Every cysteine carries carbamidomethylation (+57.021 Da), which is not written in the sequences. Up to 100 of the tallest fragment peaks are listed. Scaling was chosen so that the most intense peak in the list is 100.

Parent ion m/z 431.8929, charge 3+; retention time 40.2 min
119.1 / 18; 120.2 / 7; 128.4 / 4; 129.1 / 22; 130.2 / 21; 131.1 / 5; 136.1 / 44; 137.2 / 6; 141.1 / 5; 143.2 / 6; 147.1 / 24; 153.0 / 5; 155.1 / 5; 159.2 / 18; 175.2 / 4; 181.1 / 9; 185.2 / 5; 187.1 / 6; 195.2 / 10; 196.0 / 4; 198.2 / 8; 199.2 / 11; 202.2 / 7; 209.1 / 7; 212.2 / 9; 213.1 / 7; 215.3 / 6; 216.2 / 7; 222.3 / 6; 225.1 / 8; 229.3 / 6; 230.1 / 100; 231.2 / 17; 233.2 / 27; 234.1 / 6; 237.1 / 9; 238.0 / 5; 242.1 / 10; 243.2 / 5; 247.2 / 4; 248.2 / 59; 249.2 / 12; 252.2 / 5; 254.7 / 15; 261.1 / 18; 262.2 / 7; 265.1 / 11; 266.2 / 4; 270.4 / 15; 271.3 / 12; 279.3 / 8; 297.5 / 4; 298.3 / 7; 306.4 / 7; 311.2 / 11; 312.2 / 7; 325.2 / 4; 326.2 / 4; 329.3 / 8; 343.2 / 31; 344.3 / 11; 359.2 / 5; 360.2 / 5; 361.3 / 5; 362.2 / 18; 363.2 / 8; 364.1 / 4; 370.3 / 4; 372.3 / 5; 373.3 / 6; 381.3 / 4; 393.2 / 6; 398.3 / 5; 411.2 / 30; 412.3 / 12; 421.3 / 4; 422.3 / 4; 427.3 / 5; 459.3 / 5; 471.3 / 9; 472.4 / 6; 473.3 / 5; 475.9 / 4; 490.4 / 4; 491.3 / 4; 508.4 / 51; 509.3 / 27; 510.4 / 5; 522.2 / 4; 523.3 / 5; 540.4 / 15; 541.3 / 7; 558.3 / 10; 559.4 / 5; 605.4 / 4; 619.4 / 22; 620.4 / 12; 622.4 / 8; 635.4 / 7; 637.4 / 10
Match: TQIQSVEPYTK
Assignment confidence: 99%
Molecular formula: C57H92N14O20 | Theoretical neutral mass: 1292.6612 Da | Backbone bonds with an ion: 9 of 10 | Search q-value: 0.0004 | From protein: Signal transducer and activator of transcription 3 (STAT3, P40763) | Organism: Homo sapiens | Precursor neutral mass: 1292.657 Da | Stretches of unproven order: T1-Q2
Fragment assignments: {"129.1": "y(1)-H2O+", "136.1": "imm(Y)", "147.1": "y(1)+", "230.1": "b(2)+", "248.2": "y(2)+", "254.7": "y(4)++", "329.3": "b(6)++", "343.2": "b(3)+", "411.2": "y(3)+", "471.3": "b(4)+", "508.4": "y(4)+", "558.3": "b(5)+", "637.4": "y(5)+"}

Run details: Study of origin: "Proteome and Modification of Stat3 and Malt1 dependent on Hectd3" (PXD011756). The material is from Homo sapiens. Conditions of this sample: strain: HEK293T; material: cells; treatment: no Hectd3 co-transfection; bait: Flag-Stat3 with HA-ubiquitin; extract: anti-Flag immunoprecipitation. Protease used: trypsin. Instrument: LTQ FT; fragmentation: HCD. The fragment scans are low resolution (about ±0.5 m/z).